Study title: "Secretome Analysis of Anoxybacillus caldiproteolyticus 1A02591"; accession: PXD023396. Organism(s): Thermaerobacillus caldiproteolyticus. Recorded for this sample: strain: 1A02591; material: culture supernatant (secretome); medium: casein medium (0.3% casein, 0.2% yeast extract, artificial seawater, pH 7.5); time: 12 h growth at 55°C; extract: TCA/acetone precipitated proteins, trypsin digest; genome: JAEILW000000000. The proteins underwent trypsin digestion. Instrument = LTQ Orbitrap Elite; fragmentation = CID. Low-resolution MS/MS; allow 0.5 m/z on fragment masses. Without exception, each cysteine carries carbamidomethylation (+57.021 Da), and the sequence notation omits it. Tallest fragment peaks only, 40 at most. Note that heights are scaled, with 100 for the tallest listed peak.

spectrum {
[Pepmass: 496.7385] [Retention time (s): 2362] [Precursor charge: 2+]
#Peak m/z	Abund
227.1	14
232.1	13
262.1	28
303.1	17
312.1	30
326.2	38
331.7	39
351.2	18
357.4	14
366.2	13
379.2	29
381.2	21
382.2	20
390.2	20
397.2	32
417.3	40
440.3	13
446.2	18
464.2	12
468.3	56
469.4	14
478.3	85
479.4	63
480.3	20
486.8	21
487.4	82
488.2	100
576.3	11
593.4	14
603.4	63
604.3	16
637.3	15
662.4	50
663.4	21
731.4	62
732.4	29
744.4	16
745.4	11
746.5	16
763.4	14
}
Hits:
  FNQWNAGR	firm
Chemical formula: C44H61N15O12; Calculated mass: 991.4624 Da; Protein: N-acetylmuramoyl-L-alanine amidase (HNR31_001190, A0A7W0BYC2); Location: 115-122; Taxon: Thermaerobacillus caldiproteolyticus; Observed mass: 991.462 Da; Residues the ladder does not order: F1-N2, G7-R8
Fragment ions: y2 = 232.1, b2 = 262.1, y3 = 303.1, y6(2+) = 366.2, b3 = 390.2, y4 = 417.3, precursor-H2O(2+) = 487.4, b4 = 576.3, y5 = 603.4, y5 isotope = 604.3, y6 = 731.4, y6 isotope = 732.4, b6-NH3 = 744.4